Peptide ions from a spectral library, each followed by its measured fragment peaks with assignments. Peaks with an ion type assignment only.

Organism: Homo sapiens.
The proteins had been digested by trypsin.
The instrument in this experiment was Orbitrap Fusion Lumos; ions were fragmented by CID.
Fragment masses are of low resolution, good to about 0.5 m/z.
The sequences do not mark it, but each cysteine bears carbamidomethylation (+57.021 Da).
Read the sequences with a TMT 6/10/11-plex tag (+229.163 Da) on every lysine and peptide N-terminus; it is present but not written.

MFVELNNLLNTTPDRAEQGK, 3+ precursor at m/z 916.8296
1195.07 / 100.0% [y19++]
1007.44 / 64.5% [y16++]
1121.38 / 55.1% [y18++]
459.54 / 38.8% [y6++]
950.40 / 38.4% [y15++]
508.21 / 35.8% [b2]
1190.68 / 33.8% [b8]
836.88 / 33.6% [y13++]
1159.04 / 31.6% [b18++]
1094.77 / 29.8% [b17++]
607.34 / 29.7% [b3]
761.39 / 26.2% [y5]
565.33 / 22.4% [y8++]
900.49 / 22.4% [y6-NH3]
Confidence: 0.99